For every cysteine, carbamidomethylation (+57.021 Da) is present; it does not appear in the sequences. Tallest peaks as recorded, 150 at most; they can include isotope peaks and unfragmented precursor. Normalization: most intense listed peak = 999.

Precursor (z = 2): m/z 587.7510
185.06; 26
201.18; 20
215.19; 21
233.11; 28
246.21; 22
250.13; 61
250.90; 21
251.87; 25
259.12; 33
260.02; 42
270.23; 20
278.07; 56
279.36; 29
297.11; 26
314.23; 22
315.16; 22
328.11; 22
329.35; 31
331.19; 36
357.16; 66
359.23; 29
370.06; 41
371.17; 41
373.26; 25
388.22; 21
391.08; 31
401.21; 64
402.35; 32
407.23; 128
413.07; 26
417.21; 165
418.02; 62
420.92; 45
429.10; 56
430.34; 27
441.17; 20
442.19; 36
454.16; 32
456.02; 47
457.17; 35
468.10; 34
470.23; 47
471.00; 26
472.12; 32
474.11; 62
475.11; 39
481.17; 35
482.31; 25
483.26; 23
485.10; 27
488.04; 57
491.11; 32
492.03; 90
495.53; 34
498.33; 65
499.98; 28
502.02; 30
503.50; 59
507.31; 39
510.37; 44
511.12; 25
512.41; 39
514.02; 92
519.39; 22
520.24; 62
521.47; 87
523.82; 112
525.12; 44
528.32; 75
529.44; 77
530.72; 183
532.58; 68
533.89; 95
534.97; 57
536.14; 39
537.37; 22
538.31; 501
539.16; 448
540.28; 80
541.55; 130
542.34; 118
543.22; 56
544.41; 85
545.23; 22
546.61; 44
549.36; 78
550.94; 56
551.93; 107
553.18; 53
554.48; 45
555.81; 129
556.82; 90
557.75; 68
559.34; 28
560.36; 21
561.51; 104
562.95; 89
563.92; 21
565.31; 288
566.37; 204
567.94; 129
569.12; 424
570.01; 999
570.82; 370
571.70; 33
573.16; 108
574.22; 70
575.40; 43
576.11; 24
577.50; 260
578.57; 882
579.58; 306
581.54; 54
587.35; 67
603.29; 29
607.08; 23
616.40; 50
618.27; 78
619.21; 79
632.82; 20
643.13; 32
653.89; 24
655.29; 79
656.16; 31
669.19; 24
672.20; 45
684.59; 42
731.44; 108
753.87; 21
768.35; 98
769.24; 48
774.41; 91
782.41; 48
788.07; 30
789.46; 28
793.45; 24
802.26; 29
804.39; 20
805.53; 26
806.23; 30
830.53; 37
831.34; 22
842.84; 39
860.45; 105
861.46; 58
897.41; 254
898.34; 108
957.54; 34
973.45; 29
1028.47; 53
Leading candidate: NYELM[Dioxidation]ESEK (strong, 90%)
Mass error: +1.3 ppm
Intensity explained: 17%
From protein: Erlin-2 (ERLIN2, O94905)
Protein's organism: Homo sapiens
Order not fixed by the main ion series: E6-E8
Ions assigned:
| m/z | ion |
|---|---|
| 492.03 | y4 |
| 768.35 | y6 |
| 897.41 | y7 |
| 530.72 | y8^2+ |
| 278.07 | b2 |
| 407.23 | b3 |
| 520.24 | b4 |
| 1028.47 | b8 |
| 250.13 | a2 |
| 578.57 | precursor-H2O^2+ |
| 769.24 | y6 isotope |
| 898.34 | y7 isotope |

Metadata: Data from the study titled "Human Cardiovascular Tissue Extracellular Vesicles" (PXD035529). The sample: organism: Homo sapiens; material: aortic valve tissue extracellular vesicles. Protease used: trypsin. Setup: Orbitrap Fusion Lumos, CID. The fragment scans are low resolution (about ±0.5 m/z).